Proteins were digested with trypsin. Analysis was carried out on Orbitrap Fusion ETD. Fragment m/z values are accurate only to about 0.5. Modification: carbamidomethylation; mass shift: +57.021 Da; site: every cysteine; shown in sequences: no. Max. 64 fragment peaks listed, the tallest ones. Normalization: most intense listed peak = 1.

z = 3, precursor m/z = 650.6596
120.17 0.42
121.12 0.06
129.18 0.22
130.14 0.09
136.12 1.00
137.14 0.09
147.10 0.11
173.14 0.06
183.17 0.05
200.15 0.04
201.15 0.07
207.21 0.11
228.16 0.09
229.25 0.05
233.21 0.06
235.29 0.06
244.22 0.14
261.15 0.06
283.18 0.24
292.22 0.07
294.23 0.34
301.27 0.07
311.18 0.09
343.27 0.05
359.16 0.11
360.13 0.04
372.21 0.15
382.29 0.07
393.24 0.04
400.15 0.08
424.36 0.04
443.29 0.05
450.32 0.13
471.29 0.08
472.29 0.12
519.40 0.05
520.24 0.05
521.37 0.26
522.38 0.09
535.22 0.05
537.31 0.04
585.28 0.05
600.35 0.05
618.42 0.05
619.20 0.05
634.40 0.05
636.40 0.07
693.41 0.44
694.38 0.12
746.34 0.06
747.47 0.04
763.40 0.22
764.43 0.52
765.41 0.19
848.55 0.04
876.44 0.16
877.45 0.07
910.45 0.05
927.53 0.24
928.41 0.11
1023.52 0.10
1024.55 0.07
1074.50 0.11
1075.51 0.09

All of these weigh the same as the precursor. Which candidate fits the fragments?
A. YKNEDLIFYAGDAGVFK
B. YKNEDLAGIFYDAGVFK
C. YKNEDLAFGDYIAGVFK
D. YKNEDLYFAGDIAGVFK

The peptide is YKNEDLIFYAGDAGVFK (A). Count of matched b and y ions: 18 for A, 12 for B, 12 for C and 14 for D.

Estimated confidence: near certain
Matched peaks: 120.17 is immonium F, 129.18 is y1-H2O, 136.12 is immonium Y, 147.10 is y1, 261.15 is y5++, 292.22 is b2, 294.23 is y2, 382.29 is b6++, 393.24 is y3, 450.32 is y4, 521.37 is y5, 522.38 is y5 isotope, 535.22 is b4, 618.42 is y6-H2O, 636.40 is y6, 693.41 is y7, 694.38 is y7 isotope, 763.40 is b6, 764.43 is y8, 765.41 is y8 isotope, 876.44 is b7, 877.45 is b7 isotope, 910.45 is y9-NH3, 927.53 is y9, 928.41 is y9 isotope, 1023.52 is b8, 1024.55 is b8 isotope, 1074.50 is y10, 1075.51 is y10 isotope